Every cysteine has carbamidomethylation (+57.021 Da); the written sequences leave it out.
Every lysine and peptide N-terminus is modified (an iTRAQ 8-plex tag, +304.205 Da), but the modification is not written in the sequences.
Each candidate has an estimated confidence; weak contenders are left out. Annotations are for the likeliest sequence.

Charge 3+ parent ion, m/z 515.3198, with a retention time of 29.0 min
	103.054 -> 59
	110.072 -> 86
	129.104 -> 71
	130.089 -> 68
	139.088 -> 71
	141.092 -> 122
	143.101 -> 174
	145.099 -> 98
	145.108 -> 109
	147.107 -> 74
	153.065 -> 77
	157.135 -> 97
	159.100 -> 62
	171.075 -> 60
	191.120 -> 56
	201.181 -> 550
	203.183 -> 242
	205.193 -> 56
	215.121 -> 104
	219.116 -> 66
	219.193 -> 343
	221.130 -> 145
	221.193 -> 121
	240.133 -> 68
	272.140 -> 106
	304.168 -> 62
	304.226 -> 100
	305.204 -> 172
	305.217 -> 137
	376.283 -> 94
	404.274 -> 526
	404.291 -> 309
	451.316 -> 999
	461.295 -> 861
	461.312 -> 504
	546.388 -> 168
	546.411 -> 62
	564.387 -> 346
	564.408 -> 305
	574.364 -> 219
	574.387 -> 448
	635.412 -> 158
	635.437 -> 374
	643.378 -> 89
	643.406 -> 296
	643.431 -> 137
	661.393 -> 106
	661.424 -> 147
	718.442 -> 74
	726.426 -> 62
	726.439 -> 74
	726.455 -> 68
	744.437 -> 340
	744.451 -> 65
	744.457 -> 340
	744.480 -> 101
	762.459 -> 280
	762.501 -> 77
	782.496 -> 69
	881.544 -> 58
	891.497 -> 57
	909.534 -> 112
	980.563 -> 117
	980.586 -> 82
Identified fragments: 191.120 FA-28 internal; 219.116 FA internal; 376.283 a1; 404.274 b1; 451.316 y1; 461.295 b2; 546.388 a3; 564.408 y2; 574.387 b3; 635.437 y3; 643.406 b4-18; 661.424 b4; 744.457 b5-18; 762.459 b5; 782.496 y4; 881.544 a6; 891.497 b6-18; 909.534 b6; 980.563 b7
Candidate: VGLSTFALK
How sure: confident, 99%
Next best: none
Modified residues: only the fixed ones | Theoretical neutral mass: 1542.9595 Da | Matched intensity: 46% | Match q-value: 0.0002 | Organism: Arachis hypogaea | Measured neutral mass: 1542.938 Da

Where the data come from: Sample: Arachis hypogaea. Sample details: run type: fraction series; material: shell; extract: high-pH reversed-phase peptide fraction; itraq channels: mixed treatment conditions. Digestion enzyme: trypsin. The mass spectrometer was TripleTOF 5600.